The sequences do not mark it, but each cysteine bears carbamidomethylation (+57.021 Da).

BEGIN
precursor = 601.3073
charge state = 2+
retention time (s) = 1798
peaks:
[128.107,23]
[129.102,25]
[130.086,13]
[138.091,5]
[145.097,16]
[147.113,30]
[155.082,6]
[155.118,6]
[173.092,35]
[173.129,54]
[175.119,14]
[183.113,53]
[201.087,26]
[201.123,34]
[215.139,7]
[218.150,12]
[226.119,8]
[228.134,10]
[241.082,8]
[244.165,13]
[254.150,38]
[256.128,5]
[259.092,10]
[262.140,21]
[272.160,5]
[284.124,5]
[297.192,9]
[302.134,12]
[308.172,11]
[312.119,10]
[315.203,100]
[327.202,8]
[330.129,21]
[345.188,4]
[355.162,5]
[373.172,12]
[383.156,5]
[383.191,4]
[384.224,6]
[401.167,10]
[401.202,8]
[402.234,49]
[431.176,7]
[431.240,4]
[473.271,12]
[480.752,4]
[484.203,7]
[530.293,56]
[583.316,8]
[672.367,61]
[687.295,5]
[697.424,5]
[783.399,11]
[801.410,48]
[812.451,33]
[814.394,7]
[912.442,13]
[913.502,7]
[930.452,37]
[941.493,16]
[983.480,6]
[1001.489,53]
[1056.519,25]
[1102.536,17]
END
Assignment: VTAEEAAGASPAK
Confidence: 99%
Not ruled out: none
Error: +1.2 ppm
Bonds covered: 11 of 12
Protein match: MARCKS-related protein (MARCKSL1, P49006)
Location: 13-25
Species: Homo sapiens
Fragment annotation: {"315.203": "y3", "672.367": "y8", "530.293": "y6", "173.129": "a2", "1001.489": "y11", "183.113": "b2-H2O", "402.234": "y4", "801.410": "y9", "254.150": "b3-H2O", "930.452": "y10", "173.092": "int TA", "201.123": "b2", "147.113": "y1", "201.087": "int AE", "129.102": "y1-H2O", "330.129": "int AEE", "1102.536": "y12", "145.097": "int TA-CO", "912.442": "y10-H2O", "244.165": "a3", "130.086": "y1-NH3", "302.134": "int TAE", "218.150": "y2", "473.271": "y5", "783.399": "y9-H2O", "259.092": "int EE", "312.119": "int AEE-H2O", "401.167": "int AEEA", "297.192": "y3-H2O", "583.316": "y7-H2O", "241.082": "int EE-H2O", "401.202": "b4", "431.176": "int TAEE", "983.480": "y11-H2O", "384.224": "y4-H2O", "155.082": "int TA-H2O", "256.128": "int ASP", "272.160": "b3", "284.124": "int TAE-H2O", "383.191": "b4-H2O"}

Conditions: Origin (species): Homo sapiens. Conditions of this sample: clinical group: histologically normal; time: fetal; material: brain; extract: basic reversed-phase peptide fractionation; method: basic reversed-phase fractionation, LTQ Orbitrap Elite; fraction: 16. Peptides were fragmented with HCD.